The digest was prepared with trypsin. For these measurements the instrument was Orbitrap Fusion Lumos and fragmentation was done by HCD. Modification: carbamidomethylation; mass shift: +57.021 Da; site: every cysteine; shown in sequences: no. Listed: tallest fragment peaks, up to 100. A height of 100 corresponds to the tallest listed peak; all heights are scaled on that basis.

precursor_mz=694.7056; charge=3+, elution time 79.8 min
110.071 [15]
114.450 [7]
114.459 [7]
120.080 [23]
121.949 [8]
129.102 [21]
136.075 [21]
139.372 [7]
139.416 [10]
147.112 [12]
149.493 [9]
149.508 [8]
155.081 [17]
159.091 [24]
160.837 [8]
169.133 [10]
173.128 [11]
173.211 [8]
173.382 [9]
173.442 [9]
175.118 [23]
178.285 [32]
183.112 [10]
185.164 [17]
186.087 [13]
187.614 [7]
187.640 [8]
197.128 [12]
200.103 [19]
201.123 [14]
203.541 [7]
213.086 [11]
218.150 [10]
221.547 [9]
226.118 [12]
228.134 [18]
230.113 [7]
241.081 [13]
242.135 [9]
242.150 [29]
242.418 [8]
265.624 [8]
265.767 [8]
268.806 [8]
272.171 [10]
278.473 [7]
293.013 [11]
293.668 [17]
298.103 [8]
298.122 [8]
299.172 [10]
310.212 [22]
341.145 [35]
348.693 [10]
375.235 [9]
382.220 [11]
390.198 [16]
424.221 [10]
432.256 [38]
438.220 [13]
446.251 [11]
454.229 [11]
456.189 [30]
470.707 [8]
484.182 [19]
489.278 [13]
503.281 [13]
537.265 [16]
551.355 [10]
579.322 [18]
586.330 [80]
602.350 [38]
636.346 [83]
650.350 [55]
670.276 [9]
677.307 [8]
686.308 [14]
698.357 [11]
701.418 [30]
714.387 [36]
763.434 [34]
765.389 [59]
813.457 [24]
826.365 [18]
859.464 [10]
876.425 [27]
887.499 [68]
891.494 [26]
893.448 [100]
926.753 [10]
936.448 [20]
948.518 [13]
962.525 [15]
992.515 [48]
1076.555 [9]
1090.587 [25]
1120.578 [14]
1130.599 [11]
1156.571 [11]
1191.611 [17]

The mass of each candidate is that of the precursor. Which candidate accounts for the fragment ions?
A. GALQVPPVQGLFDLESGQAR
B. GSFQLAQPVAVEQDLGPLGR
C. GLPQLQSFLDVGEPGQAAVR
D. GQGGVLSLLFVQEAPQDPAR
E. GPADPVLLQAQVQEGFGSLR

Choice E (GPADPVLLQAQVQEGFGSLR). Looking at matched b and y ions, we get 4 for A, 1 for B, 1 for C, 2 for D and 19 for E.

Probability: 0.99
Peak labels:
- y8, 893.448
- y6, 636.346
- y7, 765.389
- b7, 650.350
- y9, 992.515
- y4, 432.256
- b4, 341.145
- b8, 763.434
- y8-NH3, 876.425
- b9, 891.494
- b11, 1090.587
- immonium F, 120.080
- y1, 175.118
- int. PVL, 310.212
- y5, 579.322
- b2, 155.081
- y11, 1191.611
- b6, 537.265
- b10, 962.525
- y10, 1120.578
- y8-H2O++, 438.220
- b3, 226.118
- int. AQV, 299.172
- int. PVLLQ, 551.355
- y3, 375.235